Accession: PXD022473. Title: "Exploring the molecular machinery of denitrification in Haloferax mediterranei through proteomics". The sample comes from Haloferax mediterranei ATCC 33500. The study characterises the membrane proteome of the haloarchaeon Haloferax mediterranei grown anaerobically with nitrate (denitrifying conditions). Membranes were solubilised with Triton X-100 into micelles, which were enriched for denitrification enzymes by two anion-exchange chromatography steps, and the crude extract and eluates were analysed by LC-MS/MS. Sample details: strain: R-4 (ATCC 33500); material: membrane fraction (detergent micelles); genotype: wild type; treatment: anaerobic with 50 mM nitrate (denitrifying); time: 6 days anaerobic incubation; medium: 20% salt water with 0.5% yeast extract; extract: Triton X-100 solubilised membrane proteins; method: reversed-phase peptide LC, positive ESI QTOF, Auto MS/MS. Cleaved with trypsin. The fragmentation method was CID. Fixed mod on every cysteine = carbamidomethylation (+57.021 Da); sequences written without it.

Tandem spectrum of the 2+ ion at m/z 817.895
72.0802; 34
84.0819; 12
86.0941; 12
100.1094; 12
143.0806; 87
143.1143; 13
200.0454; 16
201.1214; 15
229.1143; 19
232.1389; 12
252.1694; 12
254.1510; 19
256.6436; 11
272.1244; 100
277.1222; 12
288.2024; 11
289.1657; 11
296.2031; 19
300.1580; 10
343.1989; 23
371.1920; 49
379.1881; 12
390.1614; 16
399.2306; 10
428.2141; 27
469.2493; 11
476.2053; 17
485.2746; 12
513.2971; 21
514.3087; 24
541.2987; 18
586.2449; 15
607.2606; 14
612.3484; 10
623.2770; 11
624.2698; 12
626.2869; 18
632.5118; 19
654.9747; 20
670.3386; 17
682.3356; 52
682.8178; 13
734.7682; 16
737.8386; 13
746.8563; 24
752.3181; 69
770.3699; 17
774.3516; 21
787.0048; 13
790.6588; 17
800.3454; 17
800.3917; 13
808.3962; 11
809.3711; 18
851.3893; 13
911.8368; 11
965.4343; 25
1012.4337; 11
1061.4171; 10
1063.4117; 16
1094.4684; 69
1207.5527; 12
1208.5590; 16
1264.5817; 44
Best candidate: AAEVGIENVEFDEGR
Estimated probability: 0.99
Calculated mass: 1633.7584 Da
Cleavages seen: 11 of 14
Neutral mass: 1633.775 Da
Labelled peaks: 72.08 -> imm(V) | 86.09 -> imm(L/I) | 143.08 -> b2 | 232.14 -> y2 | 272.12 -> b3 | 343.20 -> a4 | 371.19 -> b4 | 428.21 -> b5 | 476.21 -> y4 | 541.30 -> b6 | 623.28 -> y5 | 624.27 -> y11-NH3²⁺ | 670.34 -> b7 | 682.34 -> y12²⁺ | 737.84 -> y13-H2O²⁺ | 746.86 -> y13²⁺ | 752.32 -> y6 | 809.37 -> precursor-NH3²⁺ | 851.39 -> y7 | 965.43 -> y8 | 1094.47 -> y9 | 1207.55 -> y10 | 1208.56 -> y10 iso1 | 1264.58 -> y11